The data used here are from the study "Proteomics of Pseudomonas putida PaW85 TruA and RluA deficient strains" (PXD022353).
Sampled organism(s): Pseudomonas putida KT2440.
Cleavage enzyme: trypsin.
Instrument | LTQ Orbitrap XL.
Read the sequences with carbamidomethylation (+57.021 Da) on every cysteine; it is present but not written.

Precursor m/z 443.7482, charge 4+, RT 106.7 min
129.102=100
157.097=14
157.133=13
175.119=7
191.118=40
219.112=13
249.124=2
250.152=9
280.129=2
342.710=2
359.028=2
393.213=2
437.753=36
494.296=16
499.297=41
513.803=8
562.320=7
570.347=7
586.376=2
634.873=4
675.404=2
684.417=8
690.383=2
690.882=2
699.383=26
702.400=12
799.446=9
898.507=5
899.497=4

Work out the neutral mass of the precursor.
The neutral mass is 1770.964 Da, from (m/z − 1.00728) × 4.

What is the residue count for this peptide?
Its length is 16 residues.

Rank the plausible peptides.
GVAFEEIKVDGKPQVR, almost certain

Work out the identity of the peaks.
a2 = 129.102, b2 = 157.097, y1 = 175.119, int(AF-CO) = 191.118, int(AF) = 219.112, y4++ = 250.152, y6++ = 342.710, y4 = 499.297, y9++ = 513.803, y10++ = 570.347, y11++ = 634.873, y6 = 684.417, y12-H2O++ = 690.383, y12-NH3++ = 690.882, y12++ = 699.383, y7 = 799.446, y8 = 898.507